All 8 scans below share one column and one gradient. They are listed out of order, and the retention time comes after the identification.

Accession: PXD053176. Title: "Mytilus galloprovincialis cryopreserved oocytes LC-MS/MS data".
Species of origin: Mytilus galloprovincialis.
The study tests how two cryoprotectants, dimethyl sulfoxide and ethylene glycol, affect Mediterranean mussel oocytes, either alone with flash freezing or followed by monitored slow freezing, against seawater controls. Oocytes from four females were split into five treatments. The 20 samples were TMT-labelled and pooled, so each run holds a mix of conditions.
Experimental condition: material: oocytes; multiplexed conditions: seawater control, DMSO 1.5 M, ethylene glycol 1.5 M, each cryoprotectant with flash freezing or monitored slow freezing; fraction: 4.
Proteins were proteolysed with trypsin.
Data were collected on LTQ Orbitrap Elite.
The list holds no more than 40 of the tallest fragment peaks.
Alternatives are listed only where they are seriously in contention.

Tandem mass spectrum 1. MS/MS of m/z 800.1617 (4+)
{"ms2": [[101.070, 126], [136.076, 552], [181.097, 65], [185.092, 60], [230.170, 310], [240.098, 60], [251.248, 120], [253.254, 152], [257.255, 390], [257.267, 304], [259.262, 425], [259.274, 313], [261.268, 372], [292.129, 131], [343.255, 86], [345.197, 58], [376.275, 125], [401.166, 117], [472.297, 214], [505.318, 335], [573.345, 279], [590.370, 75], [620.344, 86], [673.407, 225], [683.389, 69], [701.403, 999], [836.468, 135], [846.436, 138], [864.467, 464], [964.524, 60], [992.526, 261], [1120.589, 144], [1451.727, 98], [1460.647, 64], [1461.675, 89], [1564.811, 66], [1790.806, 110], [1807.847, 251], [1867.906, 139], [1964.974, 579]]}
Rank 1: [TMT6plex]-LETQYQQLPSSEITFSNRPEN[Deamidated]EK[TMT6plex] (99%)
Fragment ions: imm(Q) = 101.070, imm(Y) = 136.076, PS internal = 185.092, intact tag = 230.170, QY internal = 292.129, b1 = 343.255, y1 = 376.275, PSSE internal = 401.166, b2 = 472.297, y2 = 505.318, b3 = 573.345, y3 = 620.344, a4 = 673.407, b4-H2O = 683.389, b4 = 701.403, a5 = 836.468, y5 = 846.436, b5 = 864.467, a6 = 964.524, b6 = 992.526, b7 = 1120.589, y10 = 1451.727, y11 = 1564.811, y15 = 1964.974
tR = 124.4 min

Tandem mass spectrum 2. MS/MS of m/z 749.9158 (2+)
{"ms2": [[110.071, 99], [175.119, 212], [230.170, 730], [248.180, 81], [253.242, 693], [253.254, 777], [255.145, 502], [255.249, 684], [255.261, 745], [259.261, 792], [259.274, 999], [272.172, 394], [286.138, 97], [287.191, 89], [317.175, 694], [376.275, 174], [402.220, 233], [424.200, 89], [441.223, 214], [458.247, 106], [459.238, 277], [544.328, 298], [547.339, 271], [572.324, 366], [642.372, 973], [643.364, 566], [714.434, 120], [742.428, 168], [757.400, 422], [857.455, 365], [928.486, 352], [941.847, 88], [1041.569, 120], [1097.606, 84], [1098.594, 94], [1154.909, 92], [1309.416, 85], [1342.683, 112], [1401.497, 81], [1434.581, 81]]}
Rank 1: [TMT6plex]-GDGIAVN[Deamidated]ALWPR (99%)
Fragment ions: y1 = 175.119, intact tag = 230.170, y2-NH3 = 255.145, y2 = 272.172, DGI internal = 286.138, b1 = 287.191, b2 = 402.220, b3-H2O = 441.223, y3 = 458.247, b3 = 459.238, a4 = 544.328, b4 = 572.324, y5 = 642.372, b5 = 643.364, a6 = 714.434, b6 = 742.428, y6 = 757.400, b7 = 857.455, b8 = 928.486, b9 = 1041.569, y10 = 1097.606
tR = 135.7 min

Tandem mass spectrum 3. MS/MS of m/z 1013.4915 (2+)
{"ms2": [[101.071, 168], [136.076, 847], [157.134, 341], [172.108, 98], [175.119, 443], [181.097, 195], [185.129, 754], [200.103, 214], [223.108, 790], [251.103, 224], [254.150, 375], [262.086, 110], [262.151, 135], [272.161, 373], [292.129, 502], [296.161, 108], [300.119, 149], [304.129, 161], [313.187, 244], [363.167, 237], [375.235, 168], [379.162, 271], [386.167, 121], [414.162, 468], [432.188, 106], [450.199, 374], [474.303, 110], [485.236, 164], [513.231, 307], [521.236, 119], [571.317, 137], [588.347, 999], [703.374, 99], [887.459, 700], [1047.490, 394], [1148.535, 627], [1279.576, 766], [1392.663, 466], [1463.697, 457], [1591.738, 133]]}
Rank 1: IASYQALMTC[Carbamidomethyl]PSDNVLSR (99%)
Fragment ions: imm(Q) = 101.071, imm(Y) = 136.076, a2 = 157.134, QA-CO internal = 172.108, y1 = 175.119, b2 = 185.129, QA internal = 200.103, SY-CO internal = 223.108, SY internal = 251.103, b3-H2O = 254.150, TC[Carbamidomethyl] internal = 262.086, y2 = 262.151, b3 = 272.161, YQ internal = 292.129, PSD internal = 300.119, QAL internal = 313.187, YQA internal = 363.167, y3 = 375.235, SYQ internal = 379.162, PSDN internal = 414.162, ASYQ internal = 450.199, y4 = 474.303, PSDNV internal = 513.231, y5-NH3 = 571.317, y5 = 588.347, y6 = 703.374, y8 = 887.459, y9 = 1047.490, y10 = 1148.535, y11 = 1279.576, y12 = 1392.663, y13 = 1463.697
tR = 125.6 min

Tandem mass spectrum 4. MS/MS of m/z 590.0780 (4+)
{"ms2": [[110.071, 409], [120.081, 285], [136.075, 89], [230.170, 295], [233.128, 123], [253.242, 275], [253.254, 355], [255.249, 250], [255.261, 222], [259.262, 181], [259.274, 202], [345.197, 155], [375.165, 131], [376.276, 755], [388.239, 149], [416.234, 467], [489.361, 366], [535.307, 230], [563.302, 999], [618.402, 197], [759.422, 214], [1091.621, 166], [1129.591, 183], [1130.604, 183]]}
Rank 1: [TMT6plex]-N[Deamidated]AFPVIEQHPYNVEIK[TMT6plex] (99%)
Fragment ions: imm(H) = 110.071, imm(F) = 120.081, imm(Y) = 136.075, intact tag = 230.170, b1 = 345.197, PYN internal = 375.165, y1 = 376.276, a2 = 388.239, b2 = 416.234, y2 = 489.361, a3 = 535.307, b3 = 563.302, y3 = 618.402, b5 = 759.422, y7 = 1091.621
tR = 129.5 min

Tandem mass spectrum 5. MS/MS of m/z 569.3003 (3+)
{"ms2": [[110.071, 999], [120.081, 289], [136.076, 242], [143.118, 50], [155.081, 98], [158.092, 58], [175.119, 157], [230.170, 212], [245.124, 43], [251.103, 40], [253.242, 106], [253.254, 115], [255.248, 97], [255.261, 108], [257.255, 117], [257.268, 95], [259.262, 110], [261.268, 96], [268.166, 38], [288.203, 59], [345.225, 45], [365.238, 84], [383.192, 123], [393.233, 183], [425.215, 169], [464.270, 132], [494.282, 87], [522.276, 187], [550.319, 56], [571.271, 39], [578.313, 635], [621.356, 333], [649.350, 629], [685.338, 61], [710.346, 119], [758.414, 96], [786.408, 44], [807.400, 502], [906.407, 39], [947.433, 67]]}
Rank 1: [TMT6plex]-YANAHIPGLDYSR (99%)
Fragment ions: imm(H) = 110.071, imm(Y) = 136.076, PG internal = 155.081, y1-NH3 = 158.092, y1 = 175.119, intact tag = 230.170, y2-NH3 = 245.124, YS internal = 251.103, IPG internal = 268.166, a1 = 365.238, PGLD internal = 383.192, b1 = 393.233, y3 = 425.215, b2 = 464.270, a3 = 550.319, b3 = 578.313, a4 = 621.356, b4 = 649.350, y6 = 710.346, a5 = 758.414, b5 = 786.408, y7 = 807.400
tR = 101.3 min

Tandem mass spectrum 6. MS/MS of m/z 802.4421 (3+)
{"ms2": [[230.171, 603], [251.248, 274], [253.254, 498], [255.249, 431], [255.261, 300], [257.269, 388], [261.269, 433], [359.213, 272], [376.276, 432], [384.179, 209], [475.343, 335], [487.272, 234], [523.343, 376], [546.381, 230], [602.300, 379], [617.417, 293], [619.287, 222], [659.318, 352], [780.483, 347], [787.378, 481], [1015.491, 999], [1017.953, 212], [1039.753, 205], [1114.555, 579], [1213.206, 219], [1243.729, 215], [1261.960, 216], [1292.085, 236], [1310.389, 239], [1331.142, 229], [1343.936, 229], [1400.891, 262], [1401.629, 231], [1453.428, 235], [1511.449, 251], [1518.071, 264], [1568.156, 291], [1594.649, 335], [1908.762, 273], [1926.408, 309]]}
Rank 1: [TMT6plex]-EQN[Deamidated]GQLDVLVNNAYAAVK[TMT6plex] (99%)
Fragment ions: intact tag = 230.171, b1 = 359.213, y1 = 376.276, y2 = 475.343, b2 = 487.272, y3 = 546.381, b3 = 602.300, y4 = 617.417, b4 = 659.318, y5 = 780.483, b5 = 787.378, b7 = 1015.491, b8 = 1114.555
tR = 162.1 min

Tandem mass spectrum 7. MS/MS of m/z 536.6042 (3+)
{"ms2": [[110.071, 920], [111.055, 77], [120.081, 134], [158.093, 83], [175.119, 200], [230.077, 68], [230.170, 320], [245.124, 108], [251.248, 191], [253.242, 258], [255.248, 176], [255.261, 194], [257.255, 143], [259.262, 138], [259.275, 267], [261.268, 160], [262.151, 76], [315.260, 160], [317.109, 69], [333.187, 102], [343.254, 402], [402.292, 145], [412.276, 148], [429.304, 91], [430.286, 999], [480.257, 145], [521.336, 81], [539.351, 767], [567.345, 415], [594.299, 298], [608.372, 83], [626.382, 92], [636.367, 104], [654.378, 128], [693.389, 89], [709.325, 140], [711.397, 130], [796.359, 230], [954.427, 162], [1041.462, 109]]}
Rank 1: [TMT6plex]-LSHSGTSN[Deamidated]NFASR (95%)
Fragment ions: imm(H) = 110.071, imm(F) = 120.081, y1-NH3 = 158.093, y1 = 175.119, N[Deamidated]N internal = 230.077, intact tag = 230.170, y2-NH3 = 245.124, y2 = 262.151, a1 = 315.260, SN[Deamidated]N internal = 317.109, y3 = 333.187, b1 = 343.254, a2 = 402.292, b2-H2O = 412.276, b2 = 430.286, y4 = 480.257, a3 = 539.351, b3 = 567.345, y5 = 594.299, a4 = 626.382, b4-H2O = 636.367, b4 = 654.378, b5-H2O = 693.389, y6 = 709.325, b5 = 711.397, y7 = 796.359, y9 = 954.427, y10 = 1041.462
tR = 57.5 min

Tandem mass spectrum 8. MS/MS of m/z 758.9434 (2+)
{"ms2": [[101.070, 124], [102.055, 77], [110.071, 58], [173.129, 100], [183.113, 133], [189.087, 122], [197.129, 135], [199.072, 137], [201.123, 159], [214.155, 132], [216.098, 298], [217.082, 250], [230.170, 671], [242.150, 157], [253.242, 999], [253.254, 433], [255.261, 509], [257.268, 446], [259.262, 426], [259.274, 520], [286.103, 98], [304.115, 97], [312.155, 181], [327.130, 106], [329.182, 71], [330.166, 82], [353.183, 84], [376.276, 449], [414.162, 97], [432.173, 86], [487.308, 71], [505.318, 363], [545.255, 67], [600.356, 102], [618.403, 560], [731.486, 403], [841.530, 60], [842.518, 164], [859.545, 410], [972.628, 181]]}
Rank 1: ISESQIQLLEK[TMT6plex] (99%)
Fragment ions: imm(Q) = 101.070, imm(E) = 102.055, a2 = 173.129, b2-H2O = 183.113, b2 = 201.123, intact tag = 230.170, SES-H2O internal = 286.103, SES internal = 304.115, b3-H2O = 312.155, SQI internal = 329.182, b3 = 330.166, y1 = 376.276, SESQ internal = 432.173, y2-H2O = 487.308, y2 = 505.318, b5 = 545.255, y3 = 618.403, y4 = 731.486, y5-H2O = 841.530, y5-NH3 = 842.518, y5 = 859.545, y6 = 972.628
tR = 113.0 min